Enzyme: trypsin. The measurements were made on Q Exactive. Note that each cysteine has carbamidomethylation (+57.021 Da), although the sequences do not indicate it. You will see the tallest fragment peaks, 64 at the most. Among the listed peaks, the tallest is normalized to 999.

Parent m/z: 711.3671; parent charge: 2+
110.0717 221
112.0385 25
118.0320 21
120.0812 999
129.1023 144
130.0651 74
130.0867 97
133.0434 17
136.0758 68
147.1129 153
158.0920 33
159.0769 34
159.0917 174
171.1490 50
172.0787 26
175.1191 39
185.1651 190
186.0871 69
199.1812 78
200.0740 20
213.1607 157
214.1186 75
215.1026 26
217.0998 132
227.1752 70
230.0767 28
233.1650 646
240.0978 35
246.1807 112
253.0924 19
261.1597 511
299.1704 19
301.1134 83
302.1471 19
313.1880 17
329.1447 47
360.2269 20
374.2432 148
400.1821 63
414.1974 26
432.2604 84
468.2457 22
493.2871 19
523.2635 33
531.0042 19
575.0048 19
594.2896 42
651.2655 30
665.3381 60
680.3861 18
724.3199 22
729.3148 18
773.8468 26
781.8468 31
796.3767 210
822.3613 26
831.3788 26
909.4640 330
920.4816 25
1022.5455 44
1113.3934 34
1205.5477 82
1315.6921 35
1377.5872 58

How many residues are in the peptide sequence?
Length: 14 residues.

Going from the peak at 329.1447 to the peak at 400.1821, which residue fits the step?
Between the peaks lies a gap of 71.0374, matching alanine (A), for which the residue mass is 71.0371.

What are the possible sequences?
1) VDNAIIMAAGFGSR: 99%

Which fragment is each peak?
imm F 120.0812
y9 909.4640
y8 796.3767
internal DNA 301.1134
b4 400.1821
y7 665.3381
b3 329.1447
y10 1022.5455
y1 175.1191
y5 523.2635
y1-NH3 158.0920
b2 215.1026
internal DNAI 414.1974
internal NAI 299.1704
y3-NH3 302.1471

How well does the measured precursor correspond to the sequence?
Calculation gives m/z 711.3639, hence an error of +4.5 ppm.

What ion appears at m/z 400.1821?
The signal at m/z 400.1821 is annotated b4: the first 4 residues (VDNA), charge 1+.